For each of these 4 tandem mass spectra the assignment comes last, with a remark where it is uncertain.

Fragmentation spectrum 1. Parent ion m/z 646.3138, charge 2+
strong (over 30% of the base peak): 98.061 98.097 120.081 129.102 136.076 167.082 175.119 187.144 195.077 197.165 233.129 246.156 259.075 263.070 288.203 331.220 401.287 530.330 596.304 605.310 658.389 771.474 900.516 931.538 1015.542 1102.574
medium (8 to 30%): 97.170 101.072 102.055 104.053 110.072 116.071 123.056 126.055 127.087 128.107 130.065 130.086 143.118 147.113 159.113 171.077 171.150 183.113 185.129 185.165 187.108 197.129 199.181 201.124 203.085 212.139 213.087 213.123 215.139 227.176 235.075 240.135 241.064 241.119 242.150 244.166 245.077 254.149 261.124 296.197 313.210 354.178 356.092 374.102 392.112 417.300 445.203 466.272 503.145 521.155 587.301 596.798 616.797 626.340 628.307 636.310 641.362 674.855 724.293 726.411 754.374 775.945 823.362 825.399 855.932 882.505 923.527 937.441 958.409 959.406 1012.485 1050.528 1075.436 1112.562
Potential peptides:
1. (ac)-M(ox)SDELQEIIR (probable, 90%)
Backbone bonds with an ion: 9 of 9
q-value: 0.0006
Fragment annotation: 175.119 y1; 288.203 y2; 401.287 y3; 530.330 y4; 658.389 y5; 771.474 y6; 900.516 y7; 1015.542 y8; 1102.574 y9; 392.112 b3; 521.155 b4; 641.362 y5-NH3; 882.505 y7-H2O; 213.087 b2-CH4SO; 259.075 b2-H2O; 374.102 b3-H2O; 503.145 b4-H2O; 101.072 immonium Q; 102.055 immonium E; 104.053 immonium M

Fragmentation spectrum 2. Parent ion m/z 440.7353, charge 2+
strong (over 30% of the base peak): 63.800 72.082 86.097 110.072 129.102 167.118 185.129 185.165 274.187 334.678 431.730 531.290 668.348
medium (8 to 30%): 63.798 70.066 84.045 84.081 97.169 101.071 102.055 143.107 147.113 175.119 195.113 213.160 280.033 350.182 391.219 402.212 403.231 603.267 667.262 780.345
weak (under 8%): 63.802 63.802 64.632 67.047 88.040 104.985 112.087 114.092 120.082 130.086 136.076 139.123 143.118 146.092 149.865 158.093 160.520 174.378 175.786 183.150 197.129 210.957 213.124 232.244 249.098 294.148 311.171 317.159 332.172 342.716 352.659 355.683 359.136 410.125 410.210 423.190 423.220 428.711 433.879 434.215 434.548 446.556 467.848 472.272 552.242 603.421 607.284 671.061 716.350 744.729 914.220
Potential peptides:
1. (ac)-GLHQEVR (likely, 80%)
Fragment annotation: 175.119 y1; 274.187 y2; 403.231 y3; 531.290 y4; 668.348 y5; 334.678 y5++; 391.219 y6++; 213.124 b2; 350.182 b3; 607.284 b5; 158.093 y1-NH3; 195.113 b2-H2O; 332.172 b3-H2O; 185.129 a2; 431.730 precursor-H2O++; 72.082 immonium V; 84.045 immonium E-H2O; 86.097 immonium L/I; 101.071 immonium Q; 102.055 immonium E; 110.072 immonium H; 112.087 immonium R-NH3

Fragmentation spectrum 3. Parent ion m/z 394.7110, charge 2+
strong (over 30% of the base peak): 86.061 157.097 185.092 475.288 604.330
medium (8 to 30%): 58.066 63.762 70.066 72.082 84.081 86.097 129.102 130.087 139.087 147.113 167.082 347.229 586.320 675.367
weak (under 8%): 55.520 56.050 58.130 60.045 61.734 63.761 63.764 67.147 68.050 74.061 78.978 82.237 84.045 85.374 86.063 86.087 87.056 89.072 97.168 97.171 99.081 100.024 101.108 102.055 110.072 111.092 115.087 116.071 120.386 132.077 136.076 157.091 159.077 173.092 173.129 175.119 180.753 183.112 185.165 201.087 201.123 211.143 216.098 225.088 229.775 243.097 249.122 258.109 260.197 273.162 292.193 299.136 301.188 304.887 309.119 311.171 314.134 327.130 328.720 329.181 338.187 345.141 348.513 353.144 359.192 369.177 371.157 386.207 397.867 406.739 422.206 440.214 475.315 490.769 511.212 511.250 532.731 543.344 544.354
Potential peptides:
1. (ac)-AAEGASIK (likely, 80%)
Fragment annotation: 147.113 y1; 260.197 y2; 347.229 y3; 475.288 y5; 604.330 y6; 675.367 y7; 338.187 y7++; 185.092 b2; 314.134 b3; 371.157 b4; 129.102 y1-H2O; 130.087 y1-NH3; 201.123 y4-NH3++; 586.320 y6-H2O; 329.181 y7-H2O++; 167.082 b2-H2O; 353.144 b4-H2O; 511.212 b6-H2O; 86.061 a1; 157.097 a2; 159.077 internal AS; 173.092 internal AE-CO; 201.087 internal AE; 216.098 internal GAS; 258.109 internal AEG; 345.141 internal EGAS; 60.045 immonium S; 84.045 immonium E-H2O; 84.081 immonium K-NH3; 86.097 immonium L/I; 101.108 immonium K; 102.055 immonium E

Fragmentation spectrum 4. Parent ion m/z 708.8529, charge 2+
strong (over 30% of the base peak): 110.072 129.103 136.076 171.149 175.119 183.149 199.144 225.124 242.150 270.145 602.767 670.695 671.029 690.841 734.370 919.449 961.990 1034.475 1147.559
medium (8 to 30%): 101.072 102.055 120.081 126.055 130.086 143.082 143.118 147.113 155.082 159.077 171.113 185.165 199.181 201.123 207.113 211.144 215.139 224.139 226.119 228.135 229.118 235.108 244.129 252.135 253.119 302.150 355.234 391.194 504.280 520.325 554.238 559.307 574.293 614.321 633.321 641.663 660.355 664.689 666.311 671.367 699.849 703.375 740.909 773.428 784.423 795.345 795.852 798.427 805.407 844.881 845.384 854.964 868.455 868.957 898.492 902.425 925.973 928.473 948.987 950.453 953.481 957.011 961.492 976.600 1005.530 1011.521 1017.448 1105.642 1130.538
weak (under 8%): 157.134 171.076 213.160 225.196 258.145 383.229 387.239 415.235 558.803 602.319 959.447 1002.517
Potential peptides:
1. (ac)-QVIDNATEISER (likely, 75%)
Fragment annotation: 175.119 y1; 391.194 y3; 504.280 y4; 633.321 y5; 734.370 y6; 805.407 y7; 919.449 y8; 1034.475 y9; 1147.559 y10; 171.076 b1; 270.145 b2; 383.229 b3; 902.425 y8-NH3; 1017.448 y9-NH3; 1130.538 y10-NH3; 252.135 b2-H2O; 253.119 b2-NH3; 666.311 b6-NH3; 143.082 a1; 242.150 a2; 355.234 a3; 699.849 precursor-H2O++; 101.072 immonium Q; 102.055 immonium E

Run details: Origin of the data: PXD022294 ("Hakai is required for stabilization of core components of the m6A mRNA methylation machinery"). The sample under study is from Drosophila melanogaster. Sample details: strain: S2R+; material: cells; genotype: control knockdown (lacZ dsRNA). The protease used was trypsin. Fragmentation: HCD; instrument: Q Exactive Plus.